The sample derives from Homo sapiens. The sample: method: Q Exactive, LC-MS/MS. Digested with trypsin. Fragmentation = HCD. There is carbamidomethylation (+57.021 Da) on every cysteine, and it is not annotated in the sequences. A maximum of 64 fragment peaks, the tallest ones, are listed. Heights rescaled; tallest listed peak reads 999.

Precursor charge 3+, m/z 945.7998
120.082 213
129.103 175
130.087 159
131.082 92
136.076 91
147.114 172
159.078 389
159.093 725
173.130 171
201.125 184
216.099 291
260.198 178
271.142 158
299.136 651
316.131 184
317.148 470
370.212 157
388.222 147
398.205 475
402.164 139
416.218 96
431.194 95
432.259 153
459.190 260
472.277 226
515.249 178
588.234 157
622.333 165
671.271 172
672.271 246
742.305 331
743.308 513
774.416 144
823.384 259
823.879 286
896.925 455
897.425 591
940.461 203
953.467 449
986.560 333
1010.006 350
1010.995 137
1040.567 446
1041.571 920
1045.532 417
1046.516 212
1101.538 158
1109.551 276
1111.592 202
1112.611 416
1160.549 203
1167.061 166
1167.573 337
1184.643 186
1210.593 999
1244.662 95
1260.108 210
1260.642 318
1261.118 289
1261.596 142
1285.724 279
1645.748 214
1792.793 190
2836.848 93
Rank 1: TGGTVSDQALLFGDDDAGEGPSSLIREK (prob. 0.99)
Modified residues: none
Error: +7.2 ppm
Bonds covered: 15 of 27
Taxon: Homo sapiens
Precursor neutral mass: 2834.378 Da
Order not fixed by the main ion series: T1-G2, G13-D16, A17-E19, G20-I25, R26-E27
Fragment matches: {"y1": 147.11, "y3": 432.26, "y9": 986.56, "y12^2": 622.33, "y16": 1645.75, "y16^2": 823.38, "y17^2": 896.93, "y18^2": 953.47, "y19^2": 1010.01, "y20^2": 1045.53, "y21^2": 1109.55, "y22^2": 1167.06, "y23^2": 1210.59, "y24^2": 1260.11, "b2": 159.08, "b3": 216.10, "b4": 317.15, "b5": 416.22, "y1-H2O": 129.10, "y1-NH3": 130.09, "b4-H2O": 299.14, "b5-H2O": 398.21, "a2": 131.08, "a5": 388.22, "int. TV-CO": 173.13, "int. TV": 201.13, "int. SDQA": 402.16, "imm(F)": 120.08, "y16^2 isotope": 823.88, "y17^2 isotope": 897.43}